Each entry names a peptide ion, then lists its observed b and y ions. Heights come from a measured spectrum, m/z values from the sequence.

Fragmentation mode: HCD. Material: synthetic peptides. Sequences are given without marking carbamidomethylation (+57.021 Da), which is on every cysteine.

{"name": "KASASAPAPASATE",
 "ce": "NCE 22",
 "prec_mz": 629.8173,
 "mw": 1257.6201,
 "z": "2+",
 "peak_list": {"148.060": [21, "y1"],"200.139": [2, "b2"],"249.108": [100, "y2"],"287.171": [3, "b3"],"320.145": [12, "y3"],"358.208": [5, "b4"],"391.214": [3, "b9++"],"407.177": [12, "y4"],"426.732": [4, "b10++"],"445.241": [5, "b5"],"470.248": [12, "b11++"],"478.214": [2, "y5"],"505.767": [43, "b12++"],"516.278": [64, "b6"],"556.291": [90, "b13++"],"575.267": [70, "y6"],"613.330": [3, "b7"],"646.304": [3, "y7"],"684.367": [75, "b8"],"743.357": [51, "y8"],"781.420": [3, "b9"],"814.394": [4, "y9"],"852.457": [25, "b10"],"901.426": [3, "y10"],"939.489": [21, "b11"],"972.463": [2, "y11"],"1010.527": [76, "b12"],"1059.495": [1, "y12"],"1111.574": [12, "b13"]}}

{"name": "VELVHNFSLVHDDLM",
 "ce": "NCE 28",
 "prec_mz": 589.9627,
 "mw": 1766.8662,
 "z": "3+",
 "peak_list": {"150.058": [64, "y1"],"229.118": [45, "b2"],"263.142": [5, "y2"],"342.202": [11, "b3"],"346.690": [3, "b6++"],"420.224": [2, "b7++"],"441.271": [2, "b4"],"463.740": [2, "b8++"],"578.330": [5, "b5"],"630.255": [14, "y5"],"638.346": [6, "b11++"],"664.309": [27, "y11++"],"692.373": [4, "b6"],"695.859": [22, "b12++"],"713.843": [12, "y12++"],"729.324": [8, "y6"],"753.373": [100, "b13++"],"770.385": [56, "y13++"],"809.915": [51, "b14++"],"834.906": [35, "y14++"],"839.441": [3, "b7"],"842.408": [6, "y7"],"926.473": [3, "b8"],"929.440": [10, "y8"],"1039.557": [6, "b9"],"1076.508": [4, "y9"],"1138.625": [6, "b10"],"1190.551": [5, "y10"],"1327.610": [2, "y11"]}}

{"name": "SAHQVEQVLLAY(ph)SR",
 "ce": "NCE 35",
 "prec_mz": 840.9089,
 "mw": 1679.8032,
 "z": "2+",
 "peak_list": {"175.119": [51, "y1"],"262.151": [9, "y2"],"296.135": [100, "b3"],"424.194": [96, "b4"],"505.181": [12, "y3"],"523.262": [32, "b5"],"576.218": [42, "y4"],"652.305": [13, "b6"],"689.302": [50, "y5"],"780.363": [12, "b7"],"802.386": [75, "y6"],"879.432": [10, "b8"],"901.454": [56, "y7"],"1158.555": [64, "y9"],"1257.624": [99, "y10"]}}

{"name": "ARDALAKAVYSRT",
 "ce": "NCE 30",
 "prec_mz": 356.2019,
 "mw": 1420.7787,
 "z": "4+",
 "peak_list": {"120.066": [6, "y1"],"172.090": [6, "b3++"],"228.146": [8, "b2"],"263.635": [3, "y4++"],"276.167": [9, "y2"],"343.172": [65, "b3"],"363.199": [100, "y3"],"363.716": [5, "b7++"],"399.235": [32, "b8++"],"412.735": [11, "y7++"],"414.210": [75, "b4"],"448.253": [11, "y8++"],"448.769": [19, "b9++"],"504.795": [3, "y9++"],"526.262": [49, "y4"],"598.331": [21, "b6"],"625.330": [26, "y5"],"696.367": [68, "y6"],"726.426": [14, "b7"],"797.463": [2, "b8"],"824.462": [3, "y7"]}}

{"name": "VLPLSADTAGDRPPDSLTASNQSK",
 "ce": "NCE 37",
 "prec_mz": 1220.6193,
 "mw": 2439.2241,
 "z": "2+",
 "peak_list": {"147.113": [19, "y1"],"213.160": [76, "b2"],"234.145": [84, "y2"],"310.213": [50, "b3"],"362.203": [38, "y3"],"476.246": [47, "y4"],"563.278": [79, "y5"],"634.315": [57, "y6"],"700.860": [20, "y13++"],"735.363": [54, "y7"],"872.927": [31, "y17++"],"930.440": [11, "y18++"],"935.479": [59, "y9"],"1009.475": [28, "y20++"],"1114.543": [100, "y22++"],"1171.085": [15, "y23++"],"1244.612": [48, "y12"],"1400.713": [47, "y13"],"1505.759": [36, "b15"],"1515.740": [9, "y14"],"1572.761": [27, "y15"],"1643.798": [14, "y16"],"1744.846": [19, "y17"],"1859.873": [10, "y18"]}}

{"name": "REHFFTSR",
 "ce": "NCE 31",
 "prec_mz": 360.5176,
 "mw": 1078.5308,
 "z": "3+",
 "peak_list": {"175.119": [31, "y1"],"212.109": [16, "b3++"],"262.151": [10, "y2"],"286.151": [44, "b2"],"363.199": [63, "y3"],"423.210": [100, "b3"],"510.267": [76, "y4"],"570.278": [13, "b4"],"657.336": [29, "y5"]}}

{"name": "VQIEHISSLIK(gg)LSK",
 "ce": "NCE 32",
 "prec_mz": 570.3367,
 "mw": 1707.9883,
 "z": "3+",
 "peak_list": {"147.113": [29, "y1"],"228.134": [58, "b2"],"234.145": [35, "y2"],"341.218": [9, "b3"],"347.229": [28, "y3"],"351.729": [14, "y5++"],"589.367": [57, "y4"],"607.320": [16, "b5"],"620.375": [58, "y10++"],"684.896": [29, "y11++"],"702.451": [49, "y5"],"720.404": [10, "b6"],"738.433": [77, "b12++"],"741.438": [77, "y12++"],"805.467": [47, "y13++"],"815.535": [15, "y6"],"894.468": [16, "b8"],"902.567": [34, "y7"],"989.599": [100, "y8"],"1102.683": [23, "y9"]}}

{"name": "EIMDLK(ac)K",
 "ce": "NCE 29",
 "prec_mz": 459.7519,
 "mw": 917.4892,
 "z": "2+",
 "peak_list": {"147.113": [20, "y1"],"243.134": [14, "b2"],"317.218": [44, "y2"],"338.689": [19, "y5++"],"430.302": [38, "y3"],"545.329": [97, "y4"],"676.370": [100, "y5"],"789.454": [6, "y6"]}}

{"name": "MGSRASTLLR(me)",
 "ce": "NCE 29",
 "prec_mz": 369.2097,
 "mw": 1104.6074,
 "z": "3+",
 "peak_list": {"189.135": [11, "y1"],"302.219": [5, "y2"],"415.303": [4, "y3"],"459.280": [7, "y8++"],"487.791": [100, "y9++"],"516.350": [3, "y4"],"603.382": [5, "y5"],"674.420": [6, "y6"]}}

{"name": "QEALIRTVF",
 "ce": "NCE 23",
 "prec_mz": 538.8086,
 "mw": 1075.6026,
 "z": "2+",
 "peak_list": {"166.086": [88, "y1"],"258.108": [50, "b2"],"265.155": [8, "y2"],"329.146": [21, "b3"],"366.202": [4, "y3"],"374.739": [4, "y6++"],"406.735": [8, "b7++"],"410.258": [4, "y7++"],"456.269": [67, "b8++"],"522.303": [88, "y4"],"555.314": [8, "b5"],"635.388": [100, "y5"],"711.415": [4, "b6"],"748.472": [33, "y6"],"812.462": [4, "b7"],"819.509": [96, "y7"],"911.531": [17, "b8"],"948.551": [12, "y8"]}}

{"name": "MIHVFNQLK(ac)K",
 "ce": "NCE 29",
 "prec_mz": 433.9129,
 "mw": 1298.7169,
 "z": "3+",
 "peak_list": {"147.113": [43, "y1"],"215.655": [2, "y3++"],"241.133": [2, "b4++"],"317.218": [100, "y2"],"371.689": [20, "b6++"],"382.191": [82, "b3"],"430.302": [63, "y3"],"481.259": [45, "b4"],"528.303": [20, "y8++"],"558.361": [17, "y4"],"584.846": [8, "y9++"],"628.328": [23, "b5"],"672.404": [11, "y5"],"742.370": [13, "b6"],"819.472": [14, "y6"],"870.429": [10, "b7"],"918.541": [11, "y7"]}}

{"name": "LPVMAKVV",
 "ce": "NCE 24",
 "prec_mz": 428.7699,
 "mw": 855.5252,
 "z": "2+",
 "peak_list": {"118.086": [4, "y1"],"211.144": [12, "b2"],"217.155": [3, "y2"],"310.213": [3, "b3"],"323.701": [2, "y6++"],"345.250": [2, "y3"],"370.230": [5, "b7++"],"372.228": [100, "y7++"],"416.287": [5, "y4"],"441.253": [1, "b4"],"512.290": [2, "b5"],"547.327": [14, "y5"],"640.385": [5, "b6"],"646.396": [17, "y6"],"739.453": [4, "b7"],"743.448": [10, "y7"]}}

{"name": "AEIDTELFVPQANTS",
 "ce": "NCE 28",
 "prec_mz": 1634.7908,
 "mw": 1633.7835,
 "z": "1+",
 "peak_list": {"314.171": [2, "b3"],"392.178": [1, "y4"],"429.198": [1, "b4"],"530.246": [3, "b5"],"617.289": [100, "y6"],"659.288": [9, "b6"],"716.357": [13, "y7"],"772.372": [12, "b7"],"863.426": [2, "y8"],"919.441": [15, "b8"],"1018.509": [11, "b9"]}}

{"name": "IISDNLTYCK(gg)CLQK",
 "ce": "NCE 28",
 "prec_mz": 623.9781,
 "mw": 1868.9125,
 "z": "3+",
 "peak_list": {"147.113": [11, "y1"],"227.175": [23, "b2"],"275.171": [6, "y2"],"388.255": [6, "y3"],"475.731": [4, "y6++"],"543.277": [5, "b5"],"548.286": [15, "y4"],"557.263": [5, "y7++"],"607.786": [5, "y8++"],"656.361": [2, "b6"],"664.328": [8, "y9++"],"721.350": [10, "y10++"],"778.863": [7, "y11++"],"790.424": [14, "y5"],"822.379": [100, "y12++"],"878.921": [27, "y13++"],"950.455": [31, "y6"],"1113.518": [41, "y7"],"1214.566": [45, "y8"],"1327.650": [3, "y9"]}}